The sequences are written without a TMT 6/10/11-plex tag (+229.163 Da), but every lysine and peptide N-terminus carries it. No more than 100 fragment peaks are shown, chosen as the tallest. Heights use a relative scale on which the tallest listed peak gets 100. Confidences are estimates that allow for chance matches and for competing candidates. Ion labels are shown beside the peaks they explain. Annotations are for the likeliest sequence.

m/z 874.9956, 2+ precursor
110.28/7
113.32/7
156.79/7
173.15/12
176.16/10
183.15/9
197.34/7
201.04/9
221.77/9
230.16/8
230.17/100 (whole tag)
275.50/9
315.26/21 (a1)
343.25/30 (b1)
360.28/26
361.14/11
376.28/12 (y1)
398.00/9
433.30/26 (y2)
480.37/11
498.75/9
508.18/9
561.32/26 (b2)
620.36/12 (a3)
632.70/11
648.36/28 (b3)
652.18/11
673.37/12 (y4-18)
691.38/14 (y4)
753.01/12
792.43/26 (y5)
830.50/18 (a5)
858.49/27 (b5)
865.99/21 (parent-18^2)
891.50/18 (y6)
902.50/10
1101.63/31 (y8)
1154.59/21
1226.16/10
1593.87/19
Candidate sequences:
1. IW(+31.99)SPLVTEEGK [strong]
Mods: dioxidation on W2; Intensity explained: 62%; Cleavages seen: 8 of 10; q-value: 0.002

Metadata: The sample originates from Canis lupus familiaris. Conditions of this sample: strain: MDCK-II. The proteins underwent trypsin digestion. Spectra from Orbitrap Fusion Lumos.